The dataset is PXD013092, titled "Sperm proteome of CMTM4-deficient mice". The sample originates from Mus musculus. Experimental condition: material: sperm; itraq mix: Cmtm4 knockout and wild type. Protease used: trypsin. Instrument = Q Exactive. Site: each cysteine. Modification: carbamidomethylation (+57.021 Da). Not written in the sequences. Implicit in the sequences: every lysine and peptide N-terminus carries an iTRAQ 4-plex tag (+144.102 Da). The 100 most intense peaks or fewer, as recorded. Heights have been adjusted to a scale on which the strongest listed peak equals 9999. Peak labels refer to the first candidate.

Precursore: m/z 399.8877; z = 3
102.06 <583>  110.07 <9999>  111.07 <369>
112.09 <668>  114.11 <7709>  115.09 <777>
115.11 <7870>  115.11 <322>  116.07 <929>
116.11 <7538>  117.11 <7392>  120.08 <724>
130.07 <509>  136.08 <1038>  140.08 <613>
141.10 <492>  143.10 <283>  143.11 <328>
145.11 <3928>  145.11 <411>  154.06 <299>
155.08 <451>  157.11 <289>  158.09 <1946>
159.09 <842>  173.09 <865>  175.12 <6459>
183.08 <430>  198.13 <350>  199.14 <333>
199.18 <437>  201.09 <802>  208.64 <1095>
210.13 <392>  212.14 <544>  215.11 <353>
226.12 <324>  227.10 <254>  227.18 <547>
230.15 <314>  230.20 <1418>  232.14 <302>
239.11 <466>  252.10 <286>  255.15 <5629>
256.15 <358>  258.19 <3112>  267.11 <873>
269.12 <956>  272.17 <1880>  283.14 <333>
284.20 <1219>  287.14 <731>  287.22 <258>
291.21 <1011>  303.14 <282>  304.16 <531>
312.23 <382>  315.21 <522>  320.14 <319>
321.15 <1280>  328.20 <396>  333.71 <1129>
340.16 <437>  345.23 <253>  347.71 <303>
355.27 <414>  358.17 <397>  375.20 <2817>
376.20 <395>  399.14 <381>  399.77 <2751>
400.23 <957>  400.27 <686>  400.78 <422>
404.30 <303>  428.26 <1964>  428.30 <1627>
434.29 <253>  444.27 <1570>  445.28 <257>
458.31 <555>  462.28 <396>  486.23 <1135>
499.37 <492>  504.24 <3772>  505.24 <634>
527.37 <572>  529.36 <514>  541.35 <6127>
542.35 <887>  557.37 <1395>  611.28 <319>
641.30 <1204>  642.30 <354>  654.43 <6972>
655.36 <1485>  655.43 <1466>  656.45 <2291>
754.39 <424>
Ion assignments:
ion	m/z
immonium H	110.07
reporter	115.11
reporter	114.11
reporter	116.11
reporter	117.11
y1	175.12
cleaved tag	145.11
y4	504.24
b1	258.19
y3	375.20
y1-NH3	158.09
b2	444.27
a1	230.20
y5^2+	321.15
y5	641.30
y4-H2O	486.23
immonium W	159.09
y2-NH3	287.14
immonium R-NH3	112.09
y4 isotope	505.24
immonium E	102.06
y2	304.16
a3	529.36
y6	754.39
y3-NH3	358.17
y3 isotope	376.20
immonium H isotope	111.07
y5 isotope	642.30
reporter	115.11
b4^2+	347.71
y1-H2O	157.11
b2 isotope	445.28
Leading candidate: LWLHEAER, probability 99%
Modified residues: only the fixed ones; Chemical formula: C52[13C]3H84N15[15N]O14; Matched intensity: 55%; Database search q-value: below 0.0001; Source protein: Dynein axonemal heavy chain 17 (Dnah17, Q69Z23); Location: 2667-2674; Taxon: Mus musculus; Observed mass: 1196.641 Da; Order not fixed by the main ion series: none